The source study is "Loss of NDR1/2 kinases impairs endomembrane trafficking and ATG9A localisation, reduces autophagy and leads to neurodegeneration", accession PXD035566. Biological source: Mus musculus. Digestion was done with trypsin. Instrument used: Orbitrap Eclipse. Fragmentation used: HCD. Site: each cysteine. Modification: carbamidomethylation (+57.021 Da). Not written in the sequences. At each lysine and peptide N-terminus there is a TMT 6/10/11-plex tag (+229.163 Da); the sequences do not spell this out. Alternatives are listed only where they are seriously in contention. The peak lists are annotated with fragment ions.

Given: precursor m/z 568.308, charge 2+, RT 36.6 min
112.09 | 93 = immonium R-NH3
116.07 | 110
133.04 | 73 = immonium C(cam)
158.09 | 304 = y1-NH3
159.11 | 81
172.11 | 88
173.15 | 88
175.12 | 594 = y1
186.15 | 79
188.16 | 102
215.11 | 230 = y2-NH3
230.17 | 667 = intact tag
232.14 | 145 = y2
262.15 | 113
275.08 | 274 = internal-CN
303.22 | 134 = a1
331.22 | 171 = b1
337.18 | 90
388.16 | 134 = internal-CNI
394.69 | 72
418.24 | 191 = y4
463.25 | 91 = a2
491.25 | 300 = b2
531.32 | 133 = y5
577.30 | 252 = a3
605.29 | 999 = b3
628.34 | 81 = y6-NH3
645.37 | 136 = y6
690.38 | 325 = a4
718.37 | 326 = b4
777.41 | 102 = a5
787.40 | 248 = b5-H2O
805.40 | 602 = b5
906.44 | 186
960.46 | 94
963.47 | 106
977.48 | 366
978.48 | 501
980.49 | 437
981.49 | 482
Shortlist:
- TCNISVGR (99%)
Share of listed intensity explained: 69%
Bonds covered: 7 of 7
Order not fixed by the main ion series: none